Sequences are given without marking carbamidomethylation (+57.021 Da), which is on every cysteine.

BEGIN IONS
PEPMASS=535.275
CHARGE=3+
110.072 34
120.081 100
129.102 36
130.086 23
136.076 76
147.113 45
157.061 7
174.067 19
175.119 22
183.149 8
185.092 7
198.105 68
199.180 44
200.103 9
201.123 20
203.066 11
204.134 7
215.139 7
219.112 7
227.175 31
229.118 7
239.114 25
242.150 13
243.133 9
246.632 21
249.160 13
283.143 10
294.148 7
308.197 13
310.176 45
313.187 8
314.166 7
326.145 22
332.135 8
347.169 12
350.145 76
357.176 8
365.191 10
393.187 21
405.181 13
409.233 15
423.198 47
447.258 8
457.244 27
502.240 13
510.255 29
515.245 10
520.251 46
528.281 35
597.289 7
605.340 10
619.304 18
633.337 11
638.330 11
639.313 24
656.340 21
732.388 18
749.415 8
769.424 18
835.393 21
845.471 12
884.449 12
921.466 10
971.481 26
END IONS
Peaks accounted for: 110.072 (imm. H) | 120.081 (imm. F) | 129.102 (y1-H2O) | 130.086 (y1-NH3) | 136.076 (imm. Y) | 147.113 (y1) | 185.092 (int. SP) | 200.103 (int. QA) | 201.123 (int. IS) | 203.066 (int. SD) | 219.112 (int. AF) | 229.118 (int. DL) | 239.114 (b2) | 242.150 (int. LQ) | 308.197 (int. PPI) | 310.176 (y2) | 313.187 (int. LQA) | 326.145 (b3) | 347.169 (int. QAF) | 357.176 (int. DLQ) | 423.198 (b4) | 457.244 (y3) | 502.240 (b5-H2O) | 510.255 (int. PPISD) | 520.251 (b5) | 528.281 (y4) | 605.340 (a6) | 633.337 (b6) | 639.313 (y5-NH3) | 656.340 (y5) | 769.424 (y6) | 835.393 (b8) | 884.449 (y7) | 971.481 (y8)
Top candidate: THSPPISDLQAFYK (99%)
Elemental formula: C74H110N18O22
Explained intensity: 62%
Bonds covered: 12 of 13
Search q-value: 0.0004
Neutral mass: 1602.803 Da
Stretches of unproven order: T1-H2

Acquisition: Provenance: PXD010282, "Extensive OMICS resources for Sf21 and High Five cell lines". The study covers Spodoptera frugiperda and Trichoplusia ni. Conditions of this sample: strain: Sf21; material: cells; extract: tryptic peptides, high pH reversed-phase prefractionated; method: MaxQuant Andromeda peak list, HCD FTMS. Proteolysis was carried out with trypsin. The software merged each recognised isotope cluster into one peak at charge 1.